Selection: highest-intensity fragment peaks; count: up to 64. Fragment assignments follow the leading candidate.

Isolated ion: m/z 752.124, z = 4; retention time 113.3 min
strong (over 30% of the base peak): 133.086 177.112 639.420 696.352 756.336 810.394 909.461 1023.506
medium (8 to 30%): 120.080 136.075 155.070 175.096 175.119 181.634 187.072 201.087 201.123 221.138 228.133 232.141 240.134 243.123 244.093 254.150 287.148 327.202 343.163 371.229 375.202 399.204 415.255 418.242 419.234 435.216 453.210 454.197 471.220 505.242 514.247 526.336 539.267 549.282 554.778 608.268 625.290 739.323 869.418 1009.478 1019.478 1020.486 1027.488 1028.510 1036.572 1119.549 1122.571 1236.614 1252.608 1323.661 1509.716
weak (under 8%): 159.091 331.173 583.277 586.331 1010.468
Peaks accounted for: 175.119 -> y1 | 232.141 -> y2 | 418.242 -> y4 | 549.282 -> y5 | 696.352 -> y6 | 810.394 -> y7 | 909.461 -> y8 | 1023.506 -> y9 | 1122.571 -> y10 | 1236.614 -> y11 | 1323.661 -> y12 | 1509.716 -> y14 | 228.133 -> b2 | 343.163 -> b3 | 471.220 -> b4 | 625.290 -> b6 | 756.336 -> b7 | 869.418 -> b8 | 1027.488 -> b10 | 453.210 -> b4-H2O | 454.197 -> b4-NH3 | 608.268 -> b6-NH3 | 1009.478 -> b10-H2O | 1010.468 -> b10-NH3 | 1252.608 -> b13-H2O | 187.072 -> internal GE | 201.123 -> internal TV | 244.093 -> internal DQ | 371.229 -> internal IGTV | 399.204 -> internal PGMI | 120.080 -> F immonium
Leading candidate: QVDQPGMIGTVGSILGESNVNVNFMSVGR (prob. 0.99)
Share of listed intensity explained: 55% | Order not fixed by the main ion series: Q1-V2, P5-G6, G9-T10, V11-L15, G16-E17, S26-V27

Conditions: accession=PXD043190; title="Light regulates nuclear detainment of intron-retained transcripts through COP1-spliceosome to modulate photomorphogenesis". Sample origin: Arabidopsis thaliana. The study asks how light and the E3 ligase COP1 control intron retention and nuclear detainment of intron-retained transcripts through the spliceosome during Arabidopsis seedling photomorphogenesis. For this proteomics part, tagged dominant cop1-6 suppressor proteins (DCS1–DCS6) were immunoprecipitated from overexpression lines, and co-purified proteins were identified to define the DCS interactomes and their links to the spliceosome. The sample: genotype: DCS3 overexpression (HA tag); treatment: immunoprecipitation bait DCS3 (HA tag). Proteolysis: trypsin. Spectra from Orbitrap Fusion, fragmentation method HCD.